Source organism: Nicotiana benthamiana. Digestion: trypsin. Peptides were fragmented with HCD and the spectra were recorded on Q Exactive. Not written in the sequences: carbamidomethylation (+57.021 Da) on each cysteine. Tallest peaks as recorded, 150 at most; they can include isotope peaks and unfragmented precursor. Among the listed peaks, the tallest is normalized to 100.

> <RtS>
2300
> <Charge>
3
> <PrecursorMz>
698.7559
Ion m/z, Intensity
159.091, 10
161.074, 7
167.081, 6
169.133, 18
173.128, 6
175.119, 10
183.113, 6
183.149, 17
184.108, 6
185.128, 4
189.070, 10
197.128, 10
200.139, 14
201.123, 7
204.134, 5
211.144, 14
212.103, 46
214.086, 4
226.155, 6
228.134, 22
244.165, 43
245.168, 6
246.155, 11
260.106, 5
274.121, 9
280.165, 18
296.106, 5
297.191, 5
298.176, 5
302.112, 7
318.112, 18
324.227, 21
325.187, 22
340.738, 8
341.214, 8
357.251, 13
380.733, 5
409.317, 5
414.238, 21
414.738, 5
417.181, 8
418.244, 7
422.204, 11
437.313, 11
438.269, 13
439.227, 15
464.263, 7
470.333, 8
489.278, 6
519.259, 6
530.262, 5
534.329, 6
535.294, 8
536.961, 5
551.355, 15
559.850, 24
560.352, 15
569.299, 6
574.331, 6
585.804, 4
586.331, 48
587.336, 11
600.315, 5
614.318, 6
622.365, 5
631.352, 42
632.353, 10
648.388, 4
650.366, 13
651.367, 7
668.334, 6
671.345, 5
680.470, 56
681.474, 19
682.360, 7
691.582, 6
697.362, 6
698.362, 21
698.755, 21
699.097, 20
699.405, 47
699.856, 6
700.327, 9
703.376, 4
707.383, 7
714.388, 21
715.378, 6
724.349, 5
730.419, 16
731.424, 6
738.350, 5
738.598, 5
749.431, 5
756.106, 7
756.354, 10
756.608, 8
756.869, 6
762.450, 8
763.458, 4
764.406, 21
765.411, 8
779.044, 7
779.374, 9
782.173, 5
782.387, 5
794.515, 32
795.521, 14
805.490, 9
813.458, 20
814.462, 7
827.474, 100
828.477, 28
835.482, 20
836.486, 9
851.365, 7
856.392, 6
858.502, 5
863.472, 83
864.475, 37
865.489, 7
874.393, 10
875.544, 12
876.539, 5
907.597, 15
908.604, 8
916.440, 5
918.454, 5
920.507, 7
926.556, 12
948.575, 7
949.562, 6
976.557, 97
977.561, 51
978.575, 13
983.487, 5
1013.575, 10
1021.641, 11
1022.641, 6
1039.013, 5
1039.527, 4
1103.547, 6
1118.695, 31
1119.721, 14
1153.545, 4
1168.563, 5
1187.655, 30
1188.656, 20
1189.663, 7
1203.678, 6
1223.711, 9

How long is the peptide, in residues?
Residues: 21.

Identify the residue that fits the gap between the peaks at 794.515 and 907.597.
With a residue mass of 113.084, leucine or isoleucine (L/I) matches the gap of 113.082.

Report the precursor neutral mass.
2093.246 Da, i.e. (m/z − 1.00728) × 3.

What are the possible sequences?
{"AGVTIAHGGVLPNINPILLPK": "high"}

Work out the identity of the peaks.
a3 at 200.139 | y2-H2O at 226.155 | b3 at 228.134 | y2 at 244.165 | y2 13C at 245.168 | internal PIL at 324.227 | internal LPN at 325.187 | y6(2+) at 340.738 | y3 at 357.251 | internal PILL at 437.313 | internal LPNI at 438.269 | internal PNIN at 439.227 | y4 at 470.333 | y10(2+) at 559.850 | y10(2+) 13C at 560.352 | a7 at 622.365 | b7 at 650.366 | b7 13C at 651.367 | y6 at 680.470 | y6 13C at 681.474 | parent(3+) at 698.755 | b8 at 707.383 | b9 at 764.406 | b9 13C at 765.411 | y7 at 794.515 | y7 13C at 795.521 | a10 at 835.482 | a10 13C at 836.486 | b10 at 863.472 | b10 13C at 864.475 | y8 at 907.597 | y8 13C at 908.604 | b11 at 976.557 | b11 13C at 977.561 | y9 at 1021.641 | y9 13C at 1022.641 | y10 at 1118.695 | b13 at 1187.655 | b13 13C at 1188.656 | b13 13C2 at 1189.663

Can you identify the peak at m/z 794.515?
It is y7 at m/z 794.515: the last 7 residues (NPILLPK), charge 1+.

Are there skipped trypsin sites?
No missed cleavages.

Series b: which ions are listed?
b3, b7, b8, b9, b10, b11 and b13.

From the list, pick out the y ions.
y2, y3, y4, y6, y7, y8, y9 and y10.